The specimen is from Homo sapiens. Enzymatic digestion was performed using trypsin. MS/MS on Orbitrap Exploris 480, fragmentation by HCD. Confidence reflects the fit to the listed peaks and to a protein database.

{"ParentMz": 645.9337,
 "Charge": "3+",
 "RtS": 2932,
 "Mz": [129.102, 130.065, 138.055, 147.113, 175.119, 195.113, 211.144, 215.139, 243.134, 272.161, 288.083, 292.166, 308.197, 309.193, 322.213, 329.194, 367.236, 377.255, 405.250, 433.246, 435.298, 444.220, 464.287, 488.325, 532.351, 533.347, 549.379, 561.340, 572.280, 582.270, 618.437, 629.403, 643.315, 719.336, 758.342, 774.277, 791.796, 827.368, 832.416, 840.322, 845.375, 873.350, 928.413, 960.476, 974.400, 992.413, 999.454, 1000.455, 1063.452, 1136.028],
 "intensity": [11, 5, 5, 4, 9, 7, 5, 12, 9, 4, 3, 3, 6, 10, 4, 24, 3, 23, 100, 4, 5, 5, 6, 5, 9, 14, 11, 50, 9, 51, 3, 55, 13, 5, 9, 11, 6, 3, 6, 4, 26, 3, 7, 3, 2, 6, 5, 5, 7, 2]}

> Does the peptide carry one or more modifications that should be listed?
Reportable modification: yes; oxidation on M10.

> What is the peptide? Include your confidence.
LEEDDGDVAM[Oxidation]SDAQDGPR
Probability correct: 99%

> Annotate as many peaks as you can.
y1: 175.119
a2: 215.139
b2: 243.134
internal DDG: 288.083
y3: 329.194
y4: 444.220
y5: 572.280
y6: 643.315
y7: 758.342
b7: 774.277
y8-18: 827.368
y8: 845.375
b8: 873.350
y9-64: 928.413
y9-18: 974.400
y9: 992.413
y10-64: 999.454
y10-64 13C: 1000.455
y10: 1063.452

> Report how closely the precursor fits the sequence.
Compared with the calculated m/z (645.9339), the error amounts to -0.4 ppm.